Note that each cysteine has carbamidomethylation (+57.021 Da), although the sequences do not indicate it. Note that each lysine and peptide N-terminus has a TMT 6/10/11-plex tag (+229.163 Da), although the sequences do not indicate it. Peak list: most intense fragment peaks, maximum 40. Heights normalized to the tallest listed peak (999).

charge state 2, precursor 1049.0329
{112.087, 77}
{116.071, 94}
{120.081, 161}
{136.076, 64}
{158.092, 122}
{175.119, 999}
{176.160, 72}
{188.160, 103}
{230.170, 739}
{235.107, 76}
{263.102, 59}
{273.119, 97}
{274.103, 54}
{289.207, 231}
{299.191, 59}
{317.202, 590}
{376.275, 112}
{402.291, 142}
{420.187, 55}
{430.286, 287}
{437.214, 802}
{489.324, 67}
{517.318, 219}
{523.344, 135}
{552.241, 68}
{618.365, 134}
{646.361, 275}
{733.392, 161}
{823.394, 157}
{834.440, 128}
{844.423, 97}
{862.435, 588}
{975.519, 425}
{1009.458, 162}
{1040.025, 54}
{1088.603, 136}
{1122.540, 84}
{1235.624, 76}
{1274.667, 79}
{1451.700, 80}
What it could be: {"SLSESELIGELSADFDR": "very high, 99%"}
PTMs: only the fixed ones; Molecular formula: C87[13C]4H146N21[15N]O34; Matched intensity: 92%; Cleavages seen: 12 of 16; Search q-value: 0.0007; Species: Mus musculus; Residues whose order the peaks leave open: G9-E10, L11-A13, F15-D16
Peaks accounted for: y1 = 175.119 | y3 = 437.214 | y4 = 552.241 | y7 = 823.394 | y9 = 1009.458 | y10 = 1122.540 | y11 = 1235.624 | y13 = 1451.700 | b1 = 317.202 | b2 = 430.286 | b3 = 517.318 | b4 = 646.361 | b5 = 733.392 | b6 = 862.435 | b7 = 975.519 | b8 = 1088.603 | b10 = 1274.667 | y1-NH3 = 158.092 | y2-NH3 = 273.119 | y3-NH3 = 420.187 | b6-H2O = 844.423 | a1 = 289.207 | a2 = 402.291 | a3 = 489.324 | a4 = 618.365 | a6 = 834.440 | precursor-H2O(2+) = 1040.025 | int(DF-CO) = 235.107 | int(DF) = 263.102 | int(SAD) = 274.103 | immonium R-NH3 = 112.087 | immonium F = 120.081 | cleaved tag = 230.170

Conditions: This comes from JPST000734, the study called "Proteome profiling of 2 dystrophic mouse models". Organism(s): Mus musculus. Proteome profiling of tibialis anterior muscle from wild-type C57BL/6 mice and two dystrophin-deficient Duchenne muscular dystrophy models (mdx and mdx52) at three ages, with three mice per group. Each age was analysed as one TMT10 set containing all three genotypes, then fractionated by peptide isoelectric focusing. Sample conditions: strain: C57BL/6 background; material: tibialis anterior muscle; health: mixed: healthy and Duchenne muscular dystrophy models; multiplexed genotypes: wild type, mdx, mdx52 (3 mice each); fraction: IEF fraction 07. Proteins were cut into peptides with trypsin. The instrument in this experiment was Q Exactive; ions were fragmented by HCD.